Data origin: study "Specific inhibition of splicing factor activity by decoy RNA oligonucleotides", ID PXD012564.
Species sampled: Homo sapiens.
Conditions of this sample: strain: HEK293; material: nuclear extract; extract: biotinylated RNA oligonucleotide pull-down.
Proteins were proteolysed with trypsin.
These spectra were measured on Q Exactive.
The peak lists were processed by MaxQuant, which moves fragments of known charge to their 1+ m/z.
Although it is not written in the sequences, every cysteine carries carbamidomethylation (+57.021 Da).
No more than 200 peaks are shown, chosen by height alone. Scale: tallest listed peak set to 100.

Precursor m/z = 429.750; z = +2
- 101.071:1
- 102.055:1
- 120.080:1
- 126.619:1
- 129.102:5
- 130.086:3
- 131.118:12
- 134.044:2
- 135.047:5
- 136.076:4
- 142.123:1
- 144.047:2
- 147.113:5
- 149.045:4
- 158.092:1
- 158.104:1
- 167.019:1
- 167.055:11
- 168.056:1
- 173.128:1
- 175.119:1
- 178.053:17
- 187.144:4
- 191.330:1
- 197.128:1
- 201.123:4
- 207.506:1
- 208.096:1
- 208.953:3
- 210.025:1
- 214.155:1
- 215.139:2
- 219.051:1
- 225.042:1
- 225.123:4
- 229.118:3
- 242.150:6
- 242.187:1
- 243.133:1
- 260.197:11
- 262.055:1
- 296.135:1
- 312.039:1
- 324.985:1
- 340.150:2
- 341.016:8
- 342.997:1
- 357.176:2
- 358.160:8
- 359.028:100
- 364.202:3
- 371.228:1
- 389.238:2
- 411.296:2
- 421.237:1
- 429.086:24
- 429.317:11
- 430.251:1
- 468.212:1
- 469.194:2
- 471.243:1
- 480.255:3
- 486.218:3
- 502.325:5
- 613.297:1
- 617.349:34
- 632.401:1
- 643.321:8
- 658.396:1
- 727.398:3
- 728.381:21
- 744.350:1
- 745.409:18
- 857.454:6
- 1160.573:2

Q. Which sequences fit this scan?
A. LQDLELK 98%

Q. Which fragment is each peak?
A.
617.349	y5
728.381	y6-NH3
745.409	y6
260.197	y2
358.160	internal-DLE
242.150	b2
147.113	y1
502.325	y4
129.102	y1-H2O
225.123	b2-NH3
486.218	internal-QDLE
727.398	y6-H2O
130.086	y1-NH3
364.202	y6-H2O++
389.238	y3
340.150	b3-NH3
357.176	b3
371.228	y3-H2O
102.055	imm E
242.187	y2-H2O
214.155	a2
471.243	internal-DLEL
421.237	prec-NH3++
101.071	imm Q

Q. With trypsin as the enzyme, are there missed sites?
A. None present.